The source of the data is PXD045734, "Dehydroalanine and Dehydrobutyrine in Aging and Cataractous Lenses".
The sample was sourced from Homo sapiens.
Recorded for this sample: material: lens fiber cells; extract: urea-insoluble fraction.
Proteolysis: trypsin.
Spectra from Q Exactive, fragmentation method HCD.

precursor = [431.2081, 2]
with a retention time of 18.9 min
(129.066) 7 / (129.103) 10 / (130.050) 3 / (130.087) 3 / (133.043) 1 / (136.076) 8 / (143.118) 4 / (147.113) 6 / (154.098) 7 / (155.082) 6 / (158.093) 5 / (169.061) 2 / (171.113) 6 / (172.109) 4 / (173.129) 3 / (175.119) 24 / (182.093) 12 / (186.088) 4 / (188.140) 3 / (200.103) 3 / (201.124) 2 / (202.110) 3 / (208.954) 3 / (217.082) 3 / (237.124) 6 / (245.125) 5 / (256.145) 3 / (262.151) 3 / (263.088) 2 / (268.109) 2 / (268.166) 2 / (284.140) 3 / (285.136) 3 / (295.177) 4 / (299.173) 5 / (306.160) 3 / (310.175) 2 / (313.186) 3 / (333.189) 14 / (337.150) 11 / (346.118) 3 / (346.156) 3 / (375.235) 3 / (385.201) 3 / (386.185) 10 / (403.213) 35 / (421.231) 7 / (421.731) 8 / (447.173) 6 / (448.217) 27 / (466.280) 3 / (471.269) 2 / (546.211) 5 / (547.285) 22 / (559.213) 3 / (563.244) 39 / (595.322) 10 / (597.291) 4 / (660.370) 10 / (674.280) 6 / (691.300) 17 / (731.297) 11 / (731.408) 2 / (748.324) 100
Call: IGQC[+57.0215]PMR
Chance of being right: 99%
Modified residues: carbamidomethylation on C4
Formula: C34H60N12O10S2
Matched intensity: 52%
Source protein: Lambda-crystallin homolog (CRYL1, Q9Y2S2)
Protein positions: 179-185
Organism: Homo sapiens
Neutral mass: 860.402 Da
Stretches of unproven order: none
Fragment annotation: {"748.324": "y6", "563.244": "y4", "403.213": "y3", "175.119": "y1", "691.300": "y5", "731.297": "y6-NH3", "386.185": "y3-NH3", "171.113": "b2", "674.280": "y5-NH3", "158.093": "y1-NH3", "299.173": "b3", "186.088": "internal GQ", "143.118": "a2", "385.201": "y3-H2O", "306.160": "y2", "346.118": "internal GQC[+57.0215]", "346.156": "y5 2+", "133.043": "immonium C(cam)"}